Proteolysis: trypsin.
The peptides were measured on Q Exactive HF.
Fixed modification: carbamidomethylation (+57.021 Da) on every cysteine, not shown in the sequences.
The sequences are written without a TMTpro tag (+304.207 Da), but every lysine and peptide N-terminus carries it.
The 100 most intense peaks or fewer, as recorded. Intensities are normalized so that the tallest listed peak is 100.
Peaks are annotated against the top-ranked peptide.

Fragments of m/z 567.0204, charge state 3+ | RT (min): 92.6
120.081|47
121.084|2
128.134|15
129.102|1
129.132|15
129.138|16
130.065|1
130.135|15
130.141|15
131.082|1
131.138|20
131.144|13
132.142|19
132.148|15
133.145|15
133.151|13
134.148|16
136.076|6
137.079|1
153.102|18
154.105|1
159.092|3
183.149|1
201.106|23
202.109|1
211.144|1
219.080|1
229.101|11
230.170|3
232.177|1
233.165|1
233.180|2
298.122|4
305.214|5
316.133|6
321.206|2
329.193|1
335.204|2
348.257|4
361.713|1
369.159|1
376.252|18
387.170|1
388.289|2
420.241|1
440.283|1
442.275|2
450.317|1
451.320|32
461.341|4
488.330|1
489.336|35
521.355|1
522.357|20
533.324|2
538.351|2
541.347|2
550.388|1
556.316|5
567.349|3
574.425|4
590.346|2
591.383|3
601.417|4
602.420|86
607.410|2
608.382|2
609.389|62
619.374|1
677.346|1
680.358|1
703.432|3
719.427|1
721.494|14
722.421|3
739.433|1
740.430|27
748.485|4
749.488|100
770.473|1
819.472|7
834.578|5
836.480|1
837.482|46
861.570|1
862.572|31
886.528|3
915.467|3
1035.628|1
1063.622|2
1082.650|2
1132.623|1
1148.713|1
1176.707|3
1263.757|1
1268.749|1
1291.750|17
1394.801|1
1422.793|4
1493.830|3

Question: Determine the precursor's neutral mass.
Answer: 1698.039 Da, where the mass equals 3 times (m/z − 1.00728).

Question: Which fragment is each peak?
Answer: 451.320 (y1); 522.357 (y2); 609.389 (y3); 740.430 (y4); 837.482 (y5); 376.252 (b1); 489.336 (b2); 602.420 (b3); 749.488 (b4); 862.572 (b5); 591.383 (y3-H2O); 722.421 (y4-H2O); 361.713 (y4-H2O^2); 819.472 (y5-H2O); 348.257 (a1); 461.341 (a2); 574.425 (a3); 721.494 (a4); 834.578 (a5); 183.149 (int. LP-CO); 201.106 (int. PM-CO); 211.144 (int. LP); 219.080 (int. MS); 229.101 (int. PM); 298.122 (int. PMS-H2O); 316.133 (int. PMS); 387.170 (int. PMSA); 120.081 (imm(F)); 305.214 (cleaved tag); 128.134 (tag reporter); 129.132 (tag reporter); 129.138 (tag reporter); 130.135 (tag reporter); 130.141 (tag reporter); 131.138 (tag reporter); 131.144 (tag reporter); 132.142 (tag reporter); 132.148 (tag reporter); 133.145 (tag reporter); 133.151 (tag reporter); 134.148 (tag reporter); 121.084 (imm(F)+i); 202.109 (int. PM-CO+i)

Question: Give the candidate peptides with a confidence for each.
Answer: AILFLPMSAK
Confidence: 99%

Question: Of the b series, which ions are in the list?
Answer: b1, b2, b3, b4 and b5.